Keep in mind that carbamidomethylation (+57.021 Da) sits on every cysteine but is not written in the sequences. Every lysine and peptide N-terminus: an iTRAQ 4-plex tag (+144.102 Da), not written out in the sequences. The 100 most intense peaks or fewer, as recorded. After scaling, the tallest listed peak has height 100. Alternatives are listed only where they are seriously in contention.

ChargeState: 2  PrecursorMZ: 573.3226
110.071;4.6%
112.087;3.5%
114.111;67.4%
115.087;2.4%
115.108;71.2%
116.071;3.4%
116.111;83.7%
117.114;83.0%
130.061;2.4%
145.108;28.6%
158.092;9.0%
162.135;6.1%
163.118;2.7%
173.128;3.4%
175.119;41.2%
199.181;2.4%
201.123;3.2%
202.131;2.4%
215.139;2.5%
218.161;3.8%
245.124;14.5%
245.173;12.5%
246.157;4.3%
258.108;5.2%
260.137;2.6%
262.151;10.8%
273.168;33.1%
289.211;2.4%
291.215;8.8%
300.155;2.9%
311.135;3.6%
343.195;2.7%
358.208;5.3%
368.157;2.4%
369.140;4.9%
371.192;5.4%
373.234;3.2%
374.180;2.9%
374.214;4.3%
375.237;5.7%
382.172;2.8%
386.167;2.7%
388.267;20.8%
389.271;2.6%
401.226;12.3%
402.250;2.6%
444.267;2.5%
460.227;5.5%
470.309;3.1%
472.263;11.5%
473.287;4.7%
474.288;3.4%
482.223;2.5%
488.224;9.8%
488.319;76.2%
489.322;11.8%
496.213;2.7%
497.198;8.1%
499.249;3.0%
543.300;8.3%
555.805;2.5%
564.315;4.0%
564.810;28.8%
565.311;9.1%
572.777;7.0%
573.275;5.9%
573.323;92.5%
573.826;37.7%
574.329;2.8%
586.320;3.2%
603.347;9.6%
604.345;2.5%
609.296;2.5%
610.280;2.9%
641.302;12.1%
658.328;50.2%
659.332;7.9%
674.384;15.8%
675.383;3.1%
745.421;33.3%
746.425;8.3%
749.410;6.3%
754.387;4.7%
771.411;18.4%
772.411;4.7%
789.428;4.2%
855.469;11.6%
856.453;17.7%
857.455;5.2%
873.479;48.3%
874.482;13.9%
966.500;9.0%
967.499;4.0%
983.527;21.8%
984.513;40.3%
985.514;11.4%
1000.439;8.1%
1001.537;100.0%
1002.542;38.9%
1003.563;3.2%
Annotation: 175.119 y1, 262.151 y2, 375.237 y3, 488.319 y4, 603.347 y5, 674.384 y6, 745.421 y7, 873.479 y8, 273.168 b1, 401.226 b2, 472.263 b3, 543.300 b4, 658.328 b5, 771.411 b6, 158.092 y1-NH3, 245.124 y2-NH3, 358.208 y3-NH3, 470.309 y4-H2O, 586.320 y5-NH3, 855.469 y8-H2O, 856.453 y8-NH3, 641.302 b5-NH3, 754.387 b6-NH3, 245.173 a1, 373.234 a2, 444.267 a3, 564.315 precursor-H2O^2+, 564.810 precursor-NH3^2+, 573.323 precursor^2+, 173.128 internal-IS-CO, 201.123 internal-IS, 258.108 internal-AAD, 300.155 internal-ADL, 371.192 internal-AADL, 386.167 internal-QAAD, 112.087 imm R-NH3, 145.108 cleaved tag, 114.111 reporter ion, 115.108 reporter ion, 116.111 reporter ion, 117.114 reporter ion, 489.322 y4 isotope, 565.311 precursor-NH3^2+ isotope, 573.826 precursor^2+ isotope, 574.329 precursor^2+ 2nd isotope, 604.345 y5 isotope, 659.332 b5 isotope, 675.383 y6 isotope, 746.425 y7 isotope, 772.411 b6 isotope, 857.455 y8-NH3 isotope, 874.482 y8 isotope
Sequence: QQAADLISR
Certainty: 0.99
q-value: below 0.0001
Observed mass: 1144.631 Da

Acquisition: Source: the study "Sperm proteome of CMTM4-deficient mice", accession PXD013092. The sample material stems from Mus musculus. Sample details: material: sperm; itraq mix: Cmtm4 knockout and wild type. The peptides result from digestion with trypsin. Source instrument: Q Exactive.